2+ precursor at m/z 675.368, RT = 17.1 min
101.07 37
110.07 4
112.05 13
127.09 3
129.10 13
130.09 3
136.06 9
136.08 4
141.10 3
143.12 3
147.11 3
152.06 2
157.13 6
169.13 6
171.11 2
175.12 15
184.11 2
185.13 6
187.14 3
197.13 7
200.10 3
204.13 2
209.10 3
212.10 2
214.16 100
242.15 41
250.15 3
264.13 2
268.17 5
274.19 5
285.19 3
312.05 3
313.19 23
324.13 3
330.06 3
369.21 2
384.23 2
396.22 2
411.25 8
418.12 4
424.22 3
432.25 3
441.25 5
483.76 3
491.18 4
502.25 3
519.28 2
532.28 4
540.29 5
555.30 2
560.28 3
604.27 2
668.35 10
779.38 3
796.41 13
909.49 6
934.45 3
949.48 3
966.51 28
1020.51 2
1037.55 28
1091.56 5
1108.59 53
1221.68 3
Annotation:
a_1	101.07
imm. H	110.07
int(GL-CO)	143.12
int(LA-CO)	157.13
int(GL)	171.11
y_1	175.12
int(LA)	185.13
int(AAG)	200.10
a_2	214.16
b_2	242.15
y_2	274.19
a_3	285.19
b_3	313.19
b_4	384.23
y_3	411.25
b_5	441.25
y_8++	483.76
y_9++	519.28
y_4	540.29
y_5	668.35
y_6-NH3	779.38
y_6	796.41
y_7	909.49
y_8-NH3	949.48
y_8	966.51
y_9-NH3	1020.51
y_9	1037.55
y_10-NH3	1091.56
y_10	1108.59
y_11	1221.68
Possible sequences:
  (cam)-ALAAGLQQEHVR [likely]
Precursor neutral mass: 1348.721 Da

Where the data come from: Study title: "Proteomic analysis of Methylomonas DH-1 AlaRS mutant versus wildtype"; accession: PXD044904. Organism of origin: Methylomonas sp. Peptides were produced with trypsin as the protease. Fragment spectra were generated by HCD and measured on Q Exactive Plus.